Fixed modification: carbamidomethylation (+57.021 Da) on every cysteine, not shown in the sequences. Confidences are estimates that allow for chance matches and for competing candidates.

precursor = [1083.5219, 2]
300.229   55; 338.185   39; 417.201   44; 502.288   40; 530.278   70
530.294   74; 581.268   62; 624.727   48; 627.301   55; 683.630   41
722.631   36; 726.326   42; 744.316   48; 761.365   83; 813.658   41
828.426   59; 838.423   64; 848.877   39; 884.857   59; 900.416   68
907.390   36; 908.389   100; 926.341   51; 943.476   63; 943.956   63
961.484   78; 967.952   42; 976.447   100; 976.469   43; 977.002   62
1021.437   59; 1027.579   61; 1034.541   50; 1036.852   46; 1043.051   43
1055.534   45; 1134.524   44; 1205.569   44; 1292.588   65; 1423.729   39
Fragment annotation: 338.185: y2 | 581.268: y4 | 907.390: y6 | 1021.437: y7 | 1134.524: y8 | 1205.569: y9 | 1292.588: y10 | 976.447: y17²⁺ | 417.201: b4 | 530.278: b5 | 761.365: b8 | 961.484: b10 | 726.326: y5-H2O | 967.952: y17-NH3²⁺ | 943.476: b10-H2O | 502.288: a5
Best match: TISDLSGSISALNYYNEYR (firm)
Formula: C95H144N24O34
Monoisotopic mass: 2165.0277 Da
Error: +0.7 ppm
Neutral mass: 2165.029 Da
Stretches of unproven order: T1-I2, S3-D4, S6-S8, N16-E17, Y18-R19

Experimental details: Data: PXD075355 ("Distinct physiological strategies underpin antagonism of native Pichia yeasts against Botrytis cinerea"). The study covers Pichia kudriavzevii and Pichia kluyveri. The sample: material: cells from culture; treatment: mono-culture. The sample was digested using trypsin. Instrument = timsTOF Pro.